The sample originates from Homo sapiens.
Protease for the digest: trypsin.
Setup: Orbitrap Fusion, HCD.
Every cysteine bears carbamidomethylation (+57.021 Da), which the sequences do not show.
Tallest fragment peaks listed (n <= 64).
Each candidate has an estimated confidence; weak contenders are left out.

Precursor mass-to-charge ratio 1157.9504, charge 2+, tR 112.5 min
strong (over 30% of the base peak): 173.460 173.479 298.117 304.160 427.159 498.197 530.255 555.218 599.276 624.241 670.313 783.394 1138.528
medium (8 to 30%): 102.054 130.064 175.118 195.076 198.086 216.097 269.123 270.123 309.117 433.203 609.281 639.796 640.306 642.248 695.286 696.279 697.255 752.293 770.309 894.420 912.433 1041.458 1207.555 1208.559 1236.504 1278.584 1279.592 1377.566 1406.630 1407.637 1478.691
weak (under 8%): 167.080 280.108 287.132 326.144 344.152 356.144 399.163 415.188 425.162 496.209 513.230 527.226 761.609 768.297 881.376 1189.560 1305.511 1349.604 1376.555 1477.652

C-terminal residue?
R, that is, arginine.

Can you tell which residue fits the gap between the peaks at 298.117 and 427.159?
The gap comes to 129.042. The residue that fits is glutamate (E), residue mass 129.043.

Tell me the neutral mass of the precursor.
Computed: 2313.886 Da. Method: (m/z − 1.00728) × 2.

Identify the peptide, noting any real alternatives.
[Gln->pyro-Glu]-QWEAGSAGAAS[Phospho]PEELAS[Phospho]PEER
Certainty: 99%
Close rivals: none

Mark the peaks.
530.255 (y4) | 427.159 (b3) | 298.117 (b2) | 670.313 (y6-H3PO4) | 783.394 (y7-H3PO4) | 1138.528 (y10-H3PO4) | 599.276 (y5-H3PO4) | 555.218 (b5) | 498.197 (b4) | 624.241 (b6-H2O) | 304.160 (y2) | 175.118 (y1) | 697.255 (y5) | 770.309 (b8) | 912.433 (y8-H3PO4) | 270.123 (a2) | 102.054 (Imm-E) | 642.248 (b6) | 1236.504 (y10) | 198.086 (int. AGS-H2O) | 216.097 (int. AGS) | 1377.566 (y12-H3PO4 isotope) | 752.293 (b8-H2O) | 433.203 (y3) | 399.163 (a3) | 1376.555 (y12-H3PO4) | 280.108 (b2-H2O) | 527.226 (a5) | 768.297 (y6) | 415.188 (y3-H2O) | 513.230 (y4-NH3) | 287.132 (y2-NH3) | 881.376 (y7) | 356.144 (int. PEE)

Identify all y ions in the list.
y1, y2, y3, y4, y5, y6, y7 and y10.